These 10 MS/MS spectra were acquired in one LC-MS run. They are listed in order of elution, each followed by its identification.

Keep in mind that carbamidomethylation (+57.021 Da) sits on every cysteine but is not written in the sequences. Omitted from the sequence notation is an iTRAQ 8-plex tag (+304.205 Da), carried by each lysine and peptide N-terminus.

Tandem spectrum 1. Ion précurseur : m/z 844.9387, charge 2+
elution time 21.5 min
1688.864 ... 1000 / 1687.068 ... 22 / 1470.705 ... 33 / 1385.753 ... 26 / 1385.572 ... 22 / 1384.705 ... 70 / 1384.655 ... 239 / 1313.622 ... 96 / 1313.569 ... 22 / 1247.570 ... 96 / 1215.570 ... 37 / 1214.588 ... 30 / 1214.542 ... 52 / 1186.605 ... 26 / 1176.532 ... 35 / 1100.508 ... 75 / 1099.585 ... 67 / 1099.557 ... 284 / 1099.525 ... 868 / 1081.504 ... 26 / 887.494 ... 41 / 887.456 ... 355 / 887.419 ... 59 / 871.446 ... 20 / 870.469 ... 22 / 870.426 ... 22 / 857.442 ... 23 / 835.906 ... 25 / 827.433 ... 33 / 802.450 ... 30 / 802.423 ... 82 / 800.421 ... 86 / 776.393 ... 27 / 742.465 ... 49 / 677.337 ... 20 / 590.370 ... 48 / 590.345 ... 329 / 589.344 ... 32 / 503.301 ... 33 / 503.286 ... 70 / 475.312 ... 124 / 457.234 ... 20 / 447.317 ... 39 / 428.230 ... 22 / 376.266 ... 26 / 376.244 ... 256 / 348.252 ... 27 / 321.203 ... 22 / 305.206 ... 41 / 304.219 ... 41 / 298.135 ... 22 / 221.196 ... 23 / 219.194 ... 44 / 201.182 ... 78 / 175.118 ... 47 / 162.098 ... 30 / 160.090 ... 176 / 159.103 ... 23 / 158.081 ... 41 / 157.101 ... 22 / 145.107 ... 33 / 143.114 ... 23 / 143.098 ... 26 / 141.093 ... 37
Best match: AVDPDSPAEASGLR
Certainty: 0.99
Error: -3.3 ppm | Share of listed intensity explained: 61% | Measured neutral mass: 1687.863 Da | Residues the ladder does not order: P4-D5, P7-E9, A10-L13
Annotation: y1 = 175.118 | y5 = 503.301 | y8 = 800.421 | y9 = 887.456 | y11 = 1099.525 | y12 = 1214.542 | y13 = 1313.622 | b1 = 376.244 | b2 = 475.312 | b3 = 590.345 | b5 = 802.423 | b9 = 1186.605 | y9-NH3 = 870.426 | y11-H2O = 1081.504 | b6-H2O = 871.446 | a1 = 348.252 | a2 = 447.317 | p = 1688.864 | internal PAE = 298.135

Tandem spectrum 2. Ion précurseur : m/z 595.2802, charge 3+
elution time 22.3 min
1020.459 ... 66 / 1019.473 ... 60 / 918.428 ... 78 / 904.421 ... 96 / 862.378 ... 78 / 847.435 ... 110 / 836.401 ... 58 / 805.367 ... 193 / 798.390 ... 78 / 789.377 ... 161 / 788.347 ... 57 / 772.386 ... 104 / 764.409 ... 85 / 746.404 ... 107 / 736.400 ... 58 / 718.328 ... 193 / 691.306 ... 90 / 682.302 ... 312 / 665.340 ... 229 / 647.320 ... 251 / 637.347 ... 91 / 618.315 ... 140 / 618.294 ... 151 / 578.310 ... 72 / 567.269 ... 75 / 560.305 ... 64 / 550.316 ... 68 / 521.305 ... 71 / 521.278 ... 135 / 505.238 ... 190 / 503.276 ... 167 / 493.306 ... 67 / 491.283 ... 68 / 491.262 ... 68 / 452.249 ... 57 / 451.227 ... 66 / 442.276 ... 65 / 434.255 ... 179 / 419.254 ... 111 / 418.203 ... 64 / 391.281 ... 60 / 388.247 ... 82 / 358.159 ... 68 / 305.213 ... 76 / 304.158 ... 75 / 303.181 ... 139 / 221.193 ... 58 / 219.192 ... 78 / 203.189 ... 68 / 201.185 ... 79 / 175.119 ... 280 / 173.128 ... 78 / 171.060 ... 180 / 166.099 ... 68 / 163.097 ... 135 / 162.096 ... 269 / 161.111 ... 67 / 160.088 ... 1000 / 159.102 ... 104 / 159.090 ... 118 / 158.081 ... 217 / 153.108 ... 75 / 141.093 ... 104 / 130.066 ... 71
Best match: M[+15.9949]DDPTVNWSNER
Certainty: 0.99
Error: +2.1 ppm | Share of listed intensity explained: 24% | Measured neutral mass: 1782.819 Da | Residues the ladder does not order: P4-T5
Annotation: y1 = 175.119 | y2 = 304.158 | y3 = 418.203 | y4 = 505.238 | y5 = 691.306 | y6 = 805.367 | y7 = 904.421 | b1 = 452.249 | b2 = 567.269 | b3 = 682.302 | y6-NH3 = 788.347 | b2-CH4SO = 503.276 | b5-H2O = 862.378 | immonium W = 159.090 | intact tag = 305.213

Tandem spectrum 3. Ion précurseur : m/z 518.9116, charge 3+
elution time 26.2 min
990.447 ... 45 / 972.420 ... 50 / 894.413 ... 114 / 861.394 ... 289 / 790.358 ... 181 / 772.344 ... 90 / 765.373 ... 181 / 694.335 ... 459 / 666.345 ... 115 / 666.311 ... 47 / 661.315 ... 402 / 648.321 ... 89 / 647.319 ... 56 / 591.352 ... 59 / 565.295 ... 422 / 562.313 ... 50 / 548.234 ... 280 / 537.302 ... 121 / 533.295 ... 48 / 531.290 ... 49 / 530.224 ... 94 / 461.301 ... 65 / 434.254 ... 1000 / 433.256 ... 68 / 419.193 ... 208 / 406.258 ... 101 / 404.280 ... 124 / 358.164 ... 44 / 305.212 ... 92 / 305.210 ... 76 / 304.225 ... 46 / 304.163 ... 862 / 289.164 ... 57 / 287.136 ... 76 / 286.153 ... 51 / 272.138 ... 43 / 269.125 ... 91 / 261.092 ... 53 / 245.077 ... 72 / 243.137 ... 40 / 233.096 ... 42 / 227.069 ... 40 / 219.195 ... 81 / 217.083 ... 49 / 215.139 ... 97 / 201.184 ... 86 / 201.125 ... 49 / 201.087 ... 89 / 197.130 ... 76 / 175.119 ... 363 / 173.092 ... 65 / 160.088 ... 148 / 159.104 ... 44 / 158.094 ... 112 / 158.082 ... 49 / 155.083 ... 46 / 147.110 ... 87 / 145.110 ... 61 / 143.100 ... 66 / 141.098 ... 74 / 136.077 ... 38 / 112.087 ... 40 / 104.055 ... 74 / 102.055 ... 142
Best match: EMEAELEDER
Certainty: 0.99
Error: -3.6 ppm | Share of listed intensity explained: 75% | Measured neutral mass: 1553.713 Da | Residues the ladder does not order: none
Annotation: y1 = 175.119 | y2 = 304.163 | y3 = 419.193 | y4 = 548.234 | y5 = 661.315 | y6 = 790.358 | y7 = 861.394 | y8 = 990.447 | b1 = 434.254 | b2 = 565.295 | b3 = 694.335 | b4 = 765.373 | b5 = 894.413 | y1-NH3 = 158.094 | y2-H2O = 286.153 | y2-NH3 = 287.136 | y4-H2O = 530.224 | y6-H2O = 772.344 | y8-H2O = 972.420 | a1 = 406.258 | a2 = 537.302 | a3 = 666.345 | internal EA-CO = 173.092 | internal EA = 201.087 | internal ED-CO = 217.083 | internal ME-CO = 233.096 | internal ED = 245.077 | internal ME = 261.092 | immonium E = 102.055 | immonium M = 104.055 | immonium R-NH3 = 112.087 | intact tag = 305.212

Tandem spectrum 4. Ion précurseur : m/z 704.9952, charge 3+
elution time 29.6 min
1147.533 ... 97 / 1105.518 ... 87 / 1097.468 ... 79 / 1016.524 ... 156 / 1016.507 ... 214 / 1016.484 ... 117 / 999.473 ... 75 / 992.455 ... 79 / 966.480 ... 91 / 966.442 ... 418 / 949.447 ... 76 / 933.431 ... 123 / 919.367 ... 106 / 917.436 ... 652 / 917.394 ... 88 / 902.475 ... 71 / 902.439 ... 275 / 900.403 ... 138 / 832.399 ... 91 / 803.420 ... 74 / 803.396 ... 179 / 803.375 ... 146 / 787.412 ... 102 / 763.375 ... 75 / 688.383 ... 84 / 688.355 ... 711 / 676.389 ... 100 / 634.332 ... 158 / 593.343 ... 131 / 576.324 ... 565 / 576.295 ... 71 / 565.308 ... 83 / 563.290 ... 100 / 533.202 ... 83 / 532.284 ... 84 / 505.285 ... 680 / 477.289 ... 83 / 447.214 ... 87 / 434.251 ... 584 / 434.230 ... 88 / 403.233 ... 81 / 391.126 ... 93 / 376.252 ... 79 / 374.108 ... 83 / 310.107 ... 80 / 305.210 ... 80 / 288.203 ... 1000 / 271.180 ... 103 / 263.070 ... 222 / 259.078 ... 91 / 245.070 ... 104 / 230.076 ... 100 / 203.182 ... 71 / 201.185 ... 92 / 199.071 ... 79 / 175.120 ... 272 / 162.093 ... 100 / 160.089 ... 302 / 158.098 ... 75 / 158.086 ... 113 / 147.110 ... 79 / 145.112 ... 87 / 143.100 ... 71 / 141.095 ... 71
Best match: EAAQM[+15.9949]DMVNDGVEDLR
Certainty: 0.99
Error: -6.3 ppm | Share of listed intensity explained: 59% | Measured neutral mass: 2111.964 Da | Residues the ladder does not order: Q4-D6, G11-E13
Annotation: y1 = 175.120 | y2 = 288.203 | y3 = 403.233 | y6 = 688.355 | y7 = 803.396 | y8 = 917.436 | y9 = 1016.507 | y10 = 1147.533 | b1 = 434.251 | b2 = 505.285 | b3 = 576.324 | b6 = 966.442 | y2-NH3 = 271.180 | y8-NH3 = 900.403 | y9-NH3 = 999.473 | a2 = 477.289 | internal ND = 230.076 | internal M[+15.9949]D = 263.070 | internal QM[+15.9949]D = 391.126 | intact tag = 305.210

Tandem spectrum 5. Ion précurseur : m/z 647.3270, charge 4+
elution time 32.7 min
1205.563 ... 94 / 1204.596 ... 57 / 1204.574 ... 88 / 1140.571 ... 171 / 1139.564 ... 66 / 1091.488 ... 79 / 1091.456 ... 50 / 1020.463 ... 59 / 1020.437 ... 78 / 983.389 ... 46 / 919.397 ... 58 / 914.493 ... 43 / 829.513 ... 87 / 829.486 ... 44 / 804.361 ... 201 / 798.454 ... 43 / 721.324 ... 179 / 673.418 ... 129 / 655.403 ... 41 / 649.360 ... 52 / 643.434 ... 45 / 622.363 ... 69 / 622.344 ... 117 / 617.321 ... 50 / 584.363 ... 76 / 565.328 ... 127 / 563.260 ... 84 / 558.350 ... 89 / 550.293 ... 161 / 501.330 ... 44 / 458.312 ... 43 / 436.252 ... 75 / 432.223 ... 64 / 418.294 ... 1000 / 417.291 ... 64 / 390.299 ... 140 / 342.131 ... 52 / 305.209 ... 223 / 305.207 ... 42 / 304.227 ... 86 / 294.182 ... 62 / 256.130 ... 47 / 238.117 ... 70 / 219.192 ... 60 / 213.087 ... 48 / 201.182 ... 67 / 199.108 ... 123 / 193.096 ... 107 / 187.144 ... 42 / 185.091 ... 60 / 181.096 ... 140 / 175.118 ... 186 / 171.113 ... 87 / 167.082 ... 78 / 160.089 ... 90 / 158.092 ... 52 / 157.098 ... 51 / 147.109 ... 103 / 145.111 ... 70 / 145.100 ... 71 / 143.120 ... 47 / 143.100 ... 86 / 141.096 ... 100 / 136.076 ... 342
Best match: IPSAVGYQPTLATDM[+15.9949]GTMQER
Certainty: 0.90
Error: +0.6 ppm | Share of listed intensity explained: 48% | Measured neutral mass: 2585.279 Da | Residues the ladder does not order: P2-A4, V5-G6, Y7-T13, D14-M15, G16-T17, Q19-E20
Annotation: y1 = 175.118 | y3 = 432.223 | y4 = 563.260 | y6 = 721.324 | y8 = 983.389 | b1 = 418.294 | b4 = 673.418 | b6 = 829.513 | y1-NH3 = 158.092 | y7-CH4SO = 804.361 | y8-CH4SO = 919.397 | y9-CH4SO = 1020.437 | b3-H2O = 584.363 | b4-H2O = 655.403 | a1 = 390.299 | internal PSA-H2O = 238.117 | internal PSA = 256.130 | immonium Y = 136.076 | intact tag = 305.209

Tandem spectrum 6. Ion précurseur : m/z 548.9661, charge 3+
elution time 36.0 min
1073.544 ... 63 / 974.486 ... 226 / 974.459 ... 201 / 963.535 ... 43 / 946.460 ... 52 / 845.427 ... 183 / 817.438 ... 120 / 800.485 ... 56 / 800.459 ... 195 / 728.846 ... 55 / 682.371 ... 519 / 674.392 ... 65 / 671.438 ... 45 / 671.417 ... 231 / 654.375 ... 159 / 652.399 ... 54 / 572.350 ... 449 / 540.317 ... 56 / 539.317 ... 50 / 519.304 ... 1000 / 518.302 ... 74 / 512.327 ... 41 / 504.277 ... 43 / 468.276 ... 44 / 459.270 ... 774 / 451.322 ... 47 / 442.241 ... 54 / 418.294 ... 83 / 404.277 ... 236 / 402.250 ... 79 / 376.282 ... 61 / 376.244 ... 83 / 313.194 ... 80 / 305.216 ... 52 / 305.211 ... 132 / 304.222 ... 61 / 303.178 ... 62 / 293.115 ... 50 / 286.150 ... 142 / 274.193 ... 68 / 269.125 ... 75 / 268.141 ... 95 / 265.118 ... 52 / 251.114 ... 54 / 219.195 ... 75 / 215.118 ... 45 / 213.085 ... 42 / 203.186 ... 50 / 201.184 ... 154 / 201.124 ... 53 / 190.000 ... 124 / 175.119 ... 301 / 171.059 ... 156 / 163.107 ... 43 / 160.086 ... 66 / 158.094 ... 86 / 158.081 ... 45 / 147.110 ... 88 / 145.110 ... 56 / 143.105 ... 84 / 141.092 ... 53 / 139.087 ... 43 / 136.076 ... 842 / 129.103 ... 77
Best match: VDYYEVLGVQR
Certainty: 0.99
Error: -3.7 ppm | Share of listed intensity explained: 68% | Measured neutral mass: 1643.876 Da | Residues the ladder does not order: none
Annotation: y1 = 175.119 | y2 = 303.178 | y3 = 402.250 | y4 = 459.270 | y5 = 572.350 | y6 = 671.417 | y7 = 800.459 | y8 = 963.535 | b1 = 404.277 | b2 = 519.304 | b3 = 682.371 | b4 = 845.427 | b5 = 974.486 | b6 = 1073.544 | y1-NH3 = 158.094 | y2-NH3 = 286.150 | y4-NH3 = 442.241 | a1 = 376.282 | a3 = 654.375 | a4 = 817.438 | internal YE-CO = 265.118 | internal YE = 293.115 | immonium Y = 136.076 | intact tag = 305.211

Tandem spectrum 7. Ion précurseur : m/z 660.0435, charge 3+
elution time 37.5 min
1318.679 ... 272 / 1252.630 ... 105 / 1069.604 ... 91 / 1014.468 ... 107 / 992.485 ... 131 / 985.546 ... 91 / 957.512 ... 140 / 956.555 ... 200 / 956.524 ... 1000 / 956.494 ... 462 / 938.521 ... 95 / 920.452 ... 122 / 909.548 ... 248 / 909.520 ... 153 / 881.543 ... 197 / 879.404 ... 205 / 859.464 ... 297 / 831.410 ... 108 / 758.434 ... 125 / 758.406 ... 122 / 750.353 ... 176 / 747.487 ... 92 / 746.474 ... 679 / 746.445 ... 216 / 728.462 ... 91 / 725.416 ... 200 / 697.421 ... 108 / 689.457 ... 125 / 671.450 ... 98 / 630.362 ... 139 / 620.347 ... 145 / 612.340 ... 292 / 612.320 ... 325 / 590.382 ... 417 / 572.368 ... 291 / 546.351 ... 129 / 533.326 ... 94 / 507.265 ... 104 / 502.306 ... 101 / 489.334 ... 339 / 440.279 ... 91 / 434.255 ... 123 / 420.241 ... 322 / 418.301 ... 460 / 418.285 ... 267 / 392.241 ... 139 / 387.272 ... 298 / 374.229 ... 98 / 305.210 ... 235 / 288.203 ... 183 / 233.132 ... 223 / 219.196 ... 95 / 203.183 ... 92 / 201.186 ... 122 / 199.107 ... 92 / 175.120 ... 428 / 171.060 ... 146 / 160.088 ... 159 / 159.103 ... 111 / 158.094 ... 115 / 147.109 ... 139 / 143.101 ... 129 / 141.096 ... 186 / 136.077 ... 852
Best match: IATVGYLPTQQDVLR
Certainty: 0.99
Error: -5.8 ppm | Share of listed intensity explained: 52% | Measured neutral mass: 1977.109 Da | Residues the ladder does not order: none
Annotation: y1 = 175.120 | y2 = 288.203 | y3 = 387.272 | y4 = 502.306 | y5 = 630.362 | y6 = 758.406 | y7 = 859.464 | y8 = 956.524 | y9 = 1069.604 | b1 = 418.301 | b2 = 489.334 | b3 = 590.382 | b4 = 689.457 | b5 = 746.474 | b6 = 909.548 | y1-NH3 = 158.094 | y5-H2O = 612.340 | y8-H2O = 938.521 | b3-H2O = 572.368 | b4-H2O = 671.450 | b5-H2O = 728.462 | a6 = 881.543 | internal PT = 199.107 | immonium Y = 136.077

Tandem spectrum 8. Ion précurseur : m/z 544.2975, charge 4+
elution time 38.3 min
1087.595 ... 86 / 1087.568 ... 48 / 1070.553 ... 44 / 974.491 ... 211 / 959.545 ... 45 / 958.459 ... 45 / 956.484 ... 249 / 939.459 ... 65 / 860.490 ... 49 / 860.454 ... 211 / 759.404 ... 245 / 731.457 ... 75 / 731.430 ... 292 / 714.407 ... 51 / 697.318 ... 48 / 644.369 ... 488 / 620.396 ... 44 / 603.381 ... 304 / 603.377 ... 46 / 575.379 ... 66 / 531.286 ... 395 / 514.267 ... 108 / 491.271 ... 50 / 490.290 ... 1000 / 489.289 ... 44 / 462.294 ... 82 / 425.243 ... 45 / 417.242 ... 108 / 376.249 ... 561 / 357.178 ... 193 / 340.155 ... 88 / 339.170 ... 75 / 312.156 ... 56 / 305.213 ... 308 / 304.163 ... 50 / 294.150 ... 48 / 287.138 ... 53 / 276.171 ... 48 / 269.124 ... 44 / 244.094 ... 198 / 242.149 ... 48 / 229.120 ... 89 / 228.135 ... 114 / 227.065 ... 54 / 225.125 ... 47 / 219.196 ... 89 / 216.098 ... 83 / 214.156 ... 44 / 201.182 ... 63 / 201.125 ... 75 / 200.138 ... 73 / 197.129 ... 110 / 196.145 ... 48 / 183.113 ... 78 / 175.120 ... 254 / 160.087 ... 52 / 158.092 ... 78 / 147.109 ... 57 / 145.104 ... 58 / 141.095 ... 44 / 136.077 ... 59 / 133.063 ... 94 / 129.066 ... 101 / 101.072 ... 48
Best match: ANLQIDQINTDLNLER
Certainty: 0.99
Error: -1.7 ppm | Share of listed intensity explained: 72% | Measured neutral mass: 2173.161 Da | Residues the ladder does not order: I5-D6
Annotation: y1 = 175.120 | y2 = 304.163 | y3 = 417.242 | y4 = 531.286 | y5 = 644.369 | y6 = 759.404 | y7 = 860.454 | y8 = 974.491 | y9 = 1087.568 | b1 = 376.249 | b2 = 490.290 | b3 = 603.377 | b4 = 731.430 | b6 = 959.545 | b7 = 1087.595 | y1-NH3 = 158.092 | y2-NH3 = 287.138 | y4-NH3 = 514.267 | y8-H2O = 956.484 | y9-NH3 = 1070.553 | b4-NH3 = 714.407 | a2 = 462.294 | a3 = 575.379 | internal NL-CO = 200.138 | internal LQ-CO = 214.156 | internal NT = 216.098 | internal NL = 228.135 | internal LQ = 242.149 | internal DQ = 244.094 | internal QID = 357.178 | immonium Q = 101.072 | intact tag = 305.213

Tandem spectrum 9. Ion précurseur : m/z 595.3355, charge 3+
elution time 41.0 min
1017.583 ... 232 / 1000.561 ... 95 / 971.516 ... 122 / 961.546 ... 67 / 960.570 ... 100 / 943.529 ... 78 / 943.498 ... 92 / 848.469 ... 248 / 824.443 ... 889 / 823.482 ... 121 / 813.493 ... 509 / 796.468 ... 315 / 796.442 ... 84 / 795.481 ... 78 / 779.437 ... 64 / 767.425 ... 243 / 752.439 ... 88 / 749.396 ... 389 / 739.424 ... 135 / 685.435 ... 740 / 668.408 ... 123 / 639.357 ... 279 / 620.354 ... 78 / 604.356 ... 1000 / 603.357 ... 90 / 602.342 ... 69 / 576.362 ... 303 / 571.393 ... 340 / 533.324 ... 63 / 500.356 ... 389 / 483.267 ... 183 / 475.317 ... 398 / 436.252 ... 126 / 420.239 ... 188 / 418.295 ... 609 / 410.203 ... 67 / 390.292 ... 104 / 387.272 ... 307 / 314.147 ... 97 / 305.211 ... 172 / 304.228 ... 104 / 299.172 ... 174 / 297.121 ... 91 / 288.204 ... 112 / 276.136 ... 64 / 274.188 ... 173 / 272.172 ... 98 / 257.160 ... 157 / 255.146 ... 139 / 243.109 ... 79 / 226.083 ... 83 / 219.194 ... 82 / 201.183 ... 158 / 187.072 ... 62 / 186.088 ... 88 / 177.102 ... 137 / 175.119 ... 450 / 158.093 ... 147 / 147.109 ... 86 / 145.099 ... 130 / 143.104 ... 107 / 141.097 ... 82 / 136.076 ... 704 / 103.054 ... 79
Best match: LGEYGFQNALIVR
Certainty: 0.95
Error: -5.0 ppm | Share of listed intensity explained: 70% | Measured neutral mass: 1782.985 Da | Residues the ladder does not order: none
Annotation: y1 = 175.119 | y2 = 274.188 | y3 = 387.272 | y4 = 500.356 | y5 = 571.393 | y6 = 685.435 | y7 = 813.493 | y8 = 960.570 | y9 = 1017.583 | b1 = 418.295 | b2 = 475.317 | b3 = 604.356 | b4 = 767.425 | b5 = 824.443 | b6 = 971.516 | y1-NH3 = 158.093 | y2-NH3 = 257.160 | y6-NH3 = 668.408 | y7-NH3 = 796.468 | y8-NH3 = 943.529 | y9-NH3 = 1000.561 | a3 = 576.362 | a4 = 739.424 | internal NA = 186.088 | internal GE = 187.072 | internal QN = 243.109 | internal FQ = 276.136 | internal NAL = 299.172 | internal QNA = 314.147 | immonium Y = 136.076 | intact tag = 305.211

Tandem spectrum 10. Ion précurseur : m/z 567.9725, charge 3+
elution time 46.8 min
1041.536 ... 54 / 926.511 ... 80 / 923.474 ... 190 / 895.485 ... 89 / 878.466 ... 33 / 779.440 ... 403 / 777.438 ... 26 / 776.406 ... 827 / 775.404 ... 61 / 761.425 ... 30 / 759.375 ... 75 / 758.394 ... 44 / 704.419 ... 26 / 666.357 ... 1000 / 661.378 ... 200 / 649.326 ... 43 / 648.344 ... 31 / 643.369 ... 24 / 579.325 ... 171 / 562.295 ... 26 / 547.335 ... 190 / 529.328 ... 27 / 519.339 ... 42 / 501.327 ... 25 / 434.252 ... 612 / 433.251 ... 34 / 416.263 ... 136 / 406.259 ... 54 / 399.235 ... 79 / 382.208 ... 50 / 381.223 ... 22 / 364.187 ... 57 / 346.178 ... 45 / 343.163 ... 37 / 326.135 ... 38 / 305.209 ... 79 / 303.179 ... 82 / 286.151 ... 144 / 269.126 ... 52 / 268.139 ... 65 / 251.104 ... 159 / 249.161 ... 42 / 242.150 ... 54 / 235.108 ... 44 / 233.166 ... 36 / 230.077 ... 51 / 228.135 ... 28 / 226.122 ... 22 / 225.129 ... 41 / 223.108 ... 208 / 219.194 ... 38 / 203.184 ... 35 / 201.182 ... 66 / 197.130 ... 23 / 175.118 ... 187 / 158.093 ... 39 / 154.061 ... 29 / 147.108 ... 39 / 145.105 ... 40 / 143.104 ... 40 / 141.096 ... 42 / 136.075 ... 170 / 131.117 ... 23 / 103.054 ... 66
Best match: ELNDFISYLQR
Certainty: 0.99
Error: -4.9 ppm | Share of listed intensity explained: 85% | Measured neutral mass: 1700.896 Da | Residues the ladder does not order: none
Annotation: y1 = 175.118 | y2 = 303.179 | y3 = 416.263 | y4 = 579.325 | y5 = 666.357 | y6 = 779.440 | y7 = 926.511 | y8 = 1041.536 | b1 = 434.252 | b2 = 547.335 | b3 = 661.378 | b4 = 776.406 | b5 = 923.474 | y1-NH3 = 158.093 | y2-NH3 = 286.151 | y3-NH3 = 399.235 | y5-H2O = 648.344 | y5-NH3 = 649.326 | y6-H2O = 761.425 | y6-H2O++ = 381.223 | b2-H2O = 529.328 | b3-H2O = 643.369 | b4-H2O = 758.394 | b4-NH3 = 759.375 | a1 = 406.259 | a2 = 519.339 | a5 = 895.485 | p-NH3+++ = 562.295 | internal SY-CO = 223.108 | internal LN = 228.135 | internal ND = 230.077 | internal LQ = 242.150 | internal SY = 251.104 | internal LND = 343.163 | internal ISY-H2O = 346.178 | internal ISY = 364.187 | immonium Y = 136.075 | intact tag = 305.209

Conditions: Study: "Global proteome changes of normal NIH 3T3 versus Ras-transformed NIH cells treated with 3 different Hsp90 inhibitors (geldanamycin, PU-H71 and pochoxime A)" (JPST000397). Source species: Mus musculus. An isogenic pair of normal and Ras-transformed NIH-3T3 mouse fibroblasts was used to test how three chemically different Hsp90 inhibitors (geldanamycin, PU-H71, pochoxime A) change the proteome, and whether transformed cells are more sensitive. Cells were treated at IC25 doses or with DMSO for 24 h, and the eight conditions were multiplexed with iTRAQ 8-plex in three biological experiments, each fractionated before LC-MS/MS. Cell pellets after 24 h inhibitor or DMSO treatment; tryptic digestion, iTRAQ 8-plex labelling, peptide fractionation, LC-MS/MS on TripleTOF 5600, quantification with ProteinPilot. Proteolytic enzyme: trypsin. Mass spectrometer used: TripleTOF 5600.